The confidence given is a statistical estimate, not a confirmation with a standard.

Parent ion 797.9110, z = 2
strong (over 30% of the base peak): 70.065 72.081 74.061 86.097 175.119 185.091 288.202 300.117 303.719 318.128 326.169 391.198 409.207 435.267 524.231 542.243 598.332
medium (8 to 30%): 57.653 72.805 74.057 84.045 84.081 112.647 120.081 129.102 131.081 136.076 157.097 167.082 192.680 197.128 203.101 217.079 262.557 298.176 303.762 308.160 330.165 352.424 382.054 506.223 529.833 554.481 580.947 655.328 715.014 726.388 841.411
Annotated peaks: 175.119 -> y1 +R, 288.202 -> y2 +I, 435.267 -> y3 +F, 598.332 -> y4 +Y, 726.388 -> y5 +Q, 841.411 -> y6 +D, 326.169 -> b3 +(pyro)-QLT, 542.243 -> b5 +TD, 655.328 -> b6 +L, 308.160 -> b3-H2O, 409.207 -> b4-H2O, 524.231 -> b5-H2O, 84.045 -> a1, 197.128 -> a2, 298.176 -> a3, 185.091 -> int(TT-H2O), 203.101 -> int(TT), 217.079 -> int(TD), 300.117 -> int(TTD-H2O), 318.128 -> int(TTD), 330.165 -> int(TDL), 506.223 -> int(VDQY), 72.081 -> immonium V, 74.061 -> immonium T, 86.097 -> immonium L/I, 120.081 -> immonium F, 136.076 -> immonium Y
Interpretation: (pyro)-QLTTDLVDQYFIR
Estimated probability: 99%
Alternative assignments: none in contention
Chemical formula: C73H111N17O23
Calculated mass: 1593.8039 Da
Mass error: +2.2 ppm
Cleavages seen: 9 of 12
Neutral mass: 1593.807 Da
Order not shown by the fragments: Q1-T3, T4-D5

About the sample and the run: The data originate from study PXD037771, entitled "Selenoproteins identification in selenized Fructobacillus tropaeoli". The origin of the sample is Fructobacillus tropaeoli. The sample: strain: CRL 2034; material: cell-free extract; medium: MRSf; time: 24 h growth; extract: size-exclusion chromatography selenium peak fraction, trypsin digest. Proteins were digested with trypsin. These are HCD spectra acquired on Q Exactive HF.